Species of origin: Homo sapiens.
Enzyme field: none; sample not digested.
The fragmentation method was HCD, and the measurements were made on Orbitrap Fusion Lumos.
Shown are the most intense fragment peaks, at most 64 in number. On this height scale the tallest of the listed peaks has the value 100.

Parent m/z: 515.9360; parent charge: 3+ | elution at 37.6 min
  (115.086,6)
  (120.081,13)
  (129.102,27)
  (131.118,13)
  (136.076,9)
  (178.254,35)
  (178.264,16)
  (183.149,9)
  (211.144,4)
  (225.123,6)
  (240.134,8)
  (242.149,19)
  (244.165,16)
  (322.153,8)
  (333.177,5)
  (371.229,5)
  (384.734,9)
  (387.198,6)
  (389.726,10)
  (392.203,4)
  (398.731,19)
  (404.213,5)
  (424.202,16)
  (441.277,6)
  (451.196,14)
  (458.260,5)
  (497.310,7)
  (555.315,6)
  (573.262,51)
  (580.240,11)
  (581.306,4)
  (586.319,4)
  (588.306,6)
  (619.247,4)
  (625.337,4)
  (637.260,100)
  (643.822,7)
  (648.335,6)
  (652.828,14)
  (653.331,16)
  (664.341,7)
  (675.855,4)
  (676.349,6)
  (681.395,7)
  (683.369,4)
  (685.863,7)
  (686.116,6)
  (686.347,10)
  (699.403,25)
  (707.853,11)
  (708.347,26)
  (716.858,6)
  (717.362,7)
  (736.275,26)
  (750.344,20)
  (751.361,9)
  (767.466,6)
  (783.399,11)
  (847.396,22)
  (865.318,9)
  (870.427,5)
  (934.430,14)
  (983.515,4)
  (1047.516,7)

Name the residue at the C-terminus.
R, arginine.

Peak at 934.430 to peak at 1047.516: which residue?
The spacing of 113.086 matches leucine or isoleucine (L/I), whose residue mass is 113.084.

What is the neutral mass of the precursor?
Neutral mass: 1544.786 Da; formula: (m/z − 1.00728) × 3.

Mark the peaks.
- 322.153: y2 +M(ox)R
- 451.196: y3 +E
- 580.240: y4 +E
- 637.260: y5 +G
- 750.344: y6 +L
- 847.396: y7 +P
- 424.202: y7^2
- 934.430: y8 +S
- 1047.516: y9 +L
- 588.306: y10^2 +K
- 652.828: y11^2 +E
- 716.858: y12^2 +Q
- 242.149: b2 +LQ
- 699.403: b6
- 398.731: b7^2 +P
- 686.347: b12^2
- 387.198: y3-CH4SO
- 573.262: y5-CH4SO
- 619.247: y5-H2O
- 783.399: y7-CH4SO
- 392.203: y7-CH4SO^2
- 870.427: y8-CH4SO
- 983.515: y9-CH4SO
- 643.822: y11-H2O^2
- 707.853: y12-H2O^2
- 708.347: y12-NH3^2
- 225.123: b2-NH3
- 681.395: b6-H2O
- 389.726: b7-H2O^2
- 183.149: int. PL-CO
- 211.144: int. PL
- 371.229: int. EKL
- 458.260: int. EKLS
- 653.331: y11^2 iso1
- 717.362: y12^2 iso1

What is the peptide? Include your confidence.
1. LQEKLSPLGEEM(ox)R, 99%